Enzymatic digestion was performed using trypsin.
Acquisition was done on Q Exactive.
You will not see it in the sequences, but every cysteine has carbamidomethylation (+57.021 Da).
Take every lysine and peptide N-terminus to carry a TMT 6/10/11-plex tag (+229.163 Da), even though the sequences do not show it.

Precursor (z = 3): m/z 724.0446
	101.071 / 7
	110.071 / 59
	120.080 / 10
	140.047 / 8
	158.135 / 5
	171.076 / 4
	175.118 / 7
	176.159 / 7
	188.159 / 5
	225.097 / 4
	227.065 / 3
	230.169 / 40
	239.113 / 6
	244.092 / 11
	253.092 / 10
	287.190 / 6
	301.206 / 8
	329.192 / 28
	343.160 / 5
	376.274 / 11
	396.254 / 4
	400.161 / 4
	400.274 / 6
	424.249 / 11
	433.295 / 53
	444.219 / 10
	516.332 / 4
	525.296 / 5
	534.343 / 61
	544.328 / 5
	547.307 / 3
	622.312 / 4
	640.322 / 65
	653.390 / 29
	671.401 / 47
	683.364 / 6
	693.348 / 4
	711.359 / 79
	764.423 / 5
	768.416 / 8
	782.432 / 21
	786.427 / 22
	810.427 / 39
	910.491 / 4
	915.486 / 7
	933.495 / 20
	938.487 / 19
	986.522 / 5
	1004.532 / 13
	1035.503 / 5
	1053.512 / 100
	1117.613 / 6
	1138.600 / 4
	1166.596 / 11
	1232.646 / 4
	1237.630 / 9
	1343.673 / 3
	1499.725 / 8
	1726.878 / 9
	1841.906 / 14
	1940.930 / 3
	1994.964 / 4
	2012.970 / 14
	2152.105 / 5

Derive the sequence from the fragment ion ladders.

The precursor ion at m/z 724.0446 carries charge 3+, so its neutral mass is 2169.112 Da.

y fragments, read from the C-terminus, starting with one water and one proton (19.018):
y1 376.274: +357.256 = K(+229.16)
y2 433.295: +57.021 = G
y3 534.343: +101.048 = T
y4 671.401: +137.058 = H
y5 786.427: +115.026 = D
y6 933.495: +147.068 = F
y7 1004.532: +71.037 = A
y8 1117.613: +113.081 = L/I
y9 1232.646: +115.033 = D
MH+ - last y ion: 937.47 = an open gap

The b ladder begins at 1.007 (a proton) and is read from the N-terminus:
b1 287.190: +286.183 = G with the terminal +229.16
b2 424.249: +137.059 = H
b3 525.296: +101.047 = T
b4 640.322: +115.026 = D
b5 711.359: +71.037 = A
b6 810.427: +99.068 = V
b7 938.487: +128.060 = Q
b8 1053.512: +115.025 = D
b9 1166.596: +113.084 = L/I
b10 1237.630: +71.034 = A
b12 1499.725: +262.095 = possibly D + F, or M + M

The sequence assigned to this spectrum is GHTDAVQDLAFDHTGK, and its computed mass is 2169.122 Da. The steps do not tell L from I, so the letters chosen there are not shown by the ladders.

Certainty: very high
Ions assigned:
| m/z | ion |
|---|---|
| 101.071 | imm. Q |
| 110.071 | imm. H |
| 120.080 | imm. F |
| 225.097 | DH-CO internal |
| 230.169 | cleaved tag |
| 239.113 | HT internal |
| 244.092 | QD internal |
| 253.092 | DH internal |
| 287.190 | b1 |
| 343.160 | VQD internal |
| 376.274 | y1 |
| 396.254 | a2 |
| 400.161 | FDH internal |
| 424.249 | b2 |
| 433.295 | y2 |
| 516.332 | y3-H2O |
| 525.296 | b3 |
| 534.343 | y3 |
| 622.312 | b4-H2O |
| 640.322 | b4 |
| 653.390 | y4-H2O |
| 671.401 | y4 |
| 683.364 | a5 |
| 693.348 | b5-H2O |
| 711.359 | b5 |
| 768.416 | y5-H2O |
| 782.432 | a6 |
| 786.427 | y5 |
| 810.427 | b6 |
| 910.491 | a7 |
| 915.486 | y6-H2O |
| 933.495 | y6 |
| 938.487 | b7 |
| 986.522 | y7-H2O |
| 1004.532 | y7 |
| 1035.503 | b8-H2O |
| 1053.512 | b8 |
| 1117.613 | y8 |
| 1138.600 | a9 |
| 1166.596 | b9 |
| 1232.646 | y9 |
| 1237.630 | b10 |
| 1343.673 | y10-NH3 |
| 1499.725 | b12 |